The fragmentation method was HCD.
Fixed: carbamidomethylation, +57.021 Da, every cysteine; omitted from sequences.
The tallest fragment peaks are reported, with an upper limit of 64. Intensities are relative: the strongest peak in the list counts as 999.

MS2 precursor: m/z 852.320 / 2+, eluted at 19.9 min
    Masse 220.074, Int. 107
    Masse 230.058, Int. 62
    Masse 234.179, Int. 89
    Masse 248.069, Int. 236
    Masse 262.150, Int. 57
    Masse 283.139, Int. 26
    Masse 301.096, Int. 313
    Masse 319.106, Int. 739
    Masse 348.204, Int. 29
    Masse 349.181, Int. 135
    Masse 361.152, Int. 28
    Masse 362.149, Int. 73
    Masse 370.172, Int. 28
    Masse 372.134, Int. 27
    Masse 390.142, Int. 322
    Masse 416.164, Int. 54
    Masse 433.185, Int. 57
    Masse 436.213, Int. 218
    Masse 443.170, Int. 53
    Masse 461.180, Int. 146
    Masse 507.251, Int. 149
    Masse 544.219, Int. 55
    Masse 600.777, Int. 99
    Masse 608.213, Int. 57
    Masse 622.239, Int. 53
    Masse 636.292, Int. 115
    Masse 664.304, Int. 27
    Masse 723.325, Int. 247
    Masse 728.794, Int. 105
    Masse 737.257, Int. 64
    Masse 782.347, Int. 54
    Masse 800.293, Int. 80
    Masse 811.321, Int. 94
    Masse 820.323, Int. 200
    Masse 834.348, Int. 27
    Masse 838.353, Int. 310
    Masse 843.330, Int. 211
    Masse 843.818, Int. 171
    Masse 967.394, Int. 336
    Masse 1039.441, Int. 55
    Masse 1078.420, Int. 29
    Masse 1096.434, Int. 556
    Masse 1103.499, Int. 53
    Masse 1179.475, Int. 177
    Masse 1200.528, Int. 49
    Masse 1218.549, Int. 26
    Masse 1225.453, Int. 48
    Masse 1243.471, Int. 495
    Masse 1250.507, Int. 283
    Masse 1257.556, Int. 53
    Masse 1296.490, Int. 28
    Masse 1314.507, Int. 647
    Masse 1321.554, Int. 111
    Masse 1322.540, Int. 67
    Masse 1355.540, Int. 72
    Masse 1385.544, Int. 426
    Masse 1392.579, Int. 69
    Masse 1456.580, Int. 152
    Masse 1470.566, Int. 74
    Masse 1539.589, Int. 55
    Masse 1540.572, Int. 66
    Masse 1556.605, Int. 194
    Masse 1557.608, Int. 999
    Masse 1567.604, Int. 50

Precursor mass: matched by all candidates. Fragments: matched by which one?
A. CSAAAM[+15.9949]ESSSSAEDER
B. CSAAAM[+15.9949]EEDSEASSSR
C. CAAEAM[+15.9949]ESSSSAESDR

B = CSAAAM[+15.9949]EEDSEASSSR. A count of matched b and y ions gives 14 for A, 21 for B and 1 for C.

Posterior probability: 0.90
Ions assigned: a(2)+ = 220.074, b(2)-H2O+ = 230.058, b(2)+ = 248.069, y(2)+ = 262.150, b(3)-H2O+ = 301.096, b(3)+ = 319.106, y(3)+ = 349.181, internal AAAM[+15.9949] = 361.152, a(4)+ = 362.149, b(4)-H2O+ = 372.134, b(4)+ = 390.142, a(5)+ = 433.185, y(4)+ = 436.213, b(5)-H2O+ = 443.170, b(5)+ = 461.180, y(5)+ = 507.251, b(6)-CH4SO+ = 544.219, b(6)+ = 608.213, y(11)++ = 622.239, y(6)+ = 636.292, y(7)+ = 723.325, y(14)++ = 728.794, b(7)+ = 737.257, p-CH4SO++ = 820.323, y(8)+ = 838.353, p-NH3++ = 843.818, y(9)+ = 967.394, y(10)-H2O+ = 1078.420, y(10)+ = 1096.434, y(11)-CH4SO+ = 1179.475, y(11)-H2O+ = 1225.453, y(11)+ = 1243.471, y(12)-CH4SO+ = 1250.507, y(12)-H2O+ = 1296.490, y(12)+ = 1314.507, y(13)-CH4SO+ = 1321.554, y(13)+ = 1385.544, y(14)-CH4SO+ = 1392.579, y(14)+ = 1456.580